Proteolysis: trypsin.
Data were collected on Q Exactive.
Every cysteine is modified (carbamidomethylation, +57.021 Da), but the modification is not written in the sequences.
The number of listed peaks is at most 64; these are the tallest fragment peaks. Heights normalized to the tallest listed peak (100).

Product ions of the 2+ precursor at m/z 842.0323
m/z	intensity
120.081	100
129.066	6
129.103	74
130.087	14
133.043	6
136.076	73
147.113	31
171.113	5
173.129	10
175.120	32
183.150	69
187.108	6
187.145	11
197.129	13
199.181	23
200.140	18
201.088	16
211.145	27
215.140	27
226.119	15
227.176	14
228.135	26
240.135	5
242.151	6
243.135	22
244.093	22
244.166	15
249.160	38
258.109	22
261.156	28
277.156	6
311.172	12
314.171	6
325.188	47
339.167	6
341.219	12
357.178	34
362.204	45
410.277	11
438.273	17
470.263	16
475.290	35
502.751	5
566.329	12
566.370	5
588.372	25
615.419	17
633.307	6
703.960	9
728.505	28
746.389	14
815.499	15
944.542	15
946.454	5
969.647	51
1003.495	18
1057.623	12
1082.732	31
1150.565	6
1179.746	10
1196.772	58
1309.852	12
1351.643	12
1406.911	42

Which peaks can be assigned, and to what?
175.120 y(1)
615.419 y(5)
728.505 y(6)
969.647 y(8)
1082.732 y(9)
1196.772 y(10)
1309.852 y(11)
1406.911 y(12)
703.960 y(12)(2+)
277.156 b(2)
1179.746 y(10)-NH3
249.160 a(2)
325.188 PIN internal
341.219 INL internal
438.273 IPIN internal
566.329 PINLQ internal
136.076 imm. Y

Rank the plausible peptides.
{"YIPINLQLITLLIR": "99%"}

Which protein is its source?
Nucleolar complex protein 2, putative (PF3D7_1340300, Q8IDT3), residues 662 to 675.

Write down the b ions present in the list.
b2.

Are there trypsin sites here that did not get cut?
None were missed.

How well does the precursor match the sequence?
m/z (calc) = 842.0320; error = +0.3 ppm.